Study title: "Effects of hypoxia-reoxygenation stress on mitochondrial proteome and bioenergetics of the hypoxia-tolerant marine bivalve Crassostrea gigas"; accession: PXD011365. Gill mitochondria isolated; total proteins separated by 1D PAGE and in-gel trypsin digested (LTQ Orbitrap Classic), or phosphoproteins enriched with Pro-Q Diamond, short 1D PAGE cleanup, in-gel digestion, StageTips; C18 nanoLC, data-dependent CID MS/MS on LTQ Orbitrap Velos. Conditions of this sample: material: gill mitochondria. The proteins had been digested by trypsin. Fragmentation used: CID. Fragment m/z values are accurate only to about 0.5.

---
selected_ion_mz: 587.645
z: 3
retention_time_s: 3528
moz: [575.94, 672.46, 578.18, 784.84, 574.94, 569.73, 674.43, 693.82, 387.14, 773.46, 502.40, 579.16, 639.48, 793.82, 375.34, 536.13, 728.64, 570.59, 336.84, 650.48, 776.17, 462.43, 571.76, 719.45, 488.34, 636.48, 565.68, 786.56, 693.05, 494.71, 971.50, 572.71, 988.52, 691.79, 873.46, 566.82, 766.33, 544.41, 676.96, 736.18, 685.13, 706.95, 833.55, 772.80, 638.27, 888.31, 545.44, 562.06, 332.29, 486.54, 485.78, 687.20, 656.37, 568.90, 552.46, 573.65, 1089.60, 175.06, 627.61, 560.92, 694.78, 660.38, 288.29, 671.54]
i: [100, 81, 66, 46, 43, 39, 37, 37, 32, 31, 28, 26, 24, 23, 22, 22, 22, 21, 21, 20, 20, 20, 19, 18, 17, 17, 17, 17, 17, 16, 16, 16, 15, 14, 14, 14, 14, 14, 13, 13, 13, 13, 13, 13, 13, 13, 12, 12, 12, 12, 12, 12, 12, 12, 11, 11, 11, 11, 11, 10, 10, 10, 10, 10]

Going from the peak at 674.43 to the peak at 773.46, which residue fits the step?
Spacing 99.03 -> valine (V), residue mass 99.07.

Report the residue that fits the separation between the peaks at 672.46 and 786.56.
Taking the difference yields 114.10, in agreement with asparagine (N), residue mass 114.04.

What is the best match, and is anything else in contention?
M[Oxidation]AIAVTAVDSNPLSSIR [confident]

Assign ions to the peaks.
175.06: y1 | 288.29: y2 | 332.29: b3 | 336.84: y6 2+ | 375.34: y3 | 387.14: b8 2+ | 462.43: y4 | 488.34: b10 2+ | 502.40: b5 | 544.41: y10 2+ | 650.48: b13 2+ | 656.37: b7-H2O | 672.46: y6 | 674.43: b7 | 693.82: b14 2+ | 773.46: b8 | 784.84: b16-H2O 2+ | 786.56: y7 | 873.46: y8 | 971.50: y9-NH3 | 988.52: y9 | 1089.60: b11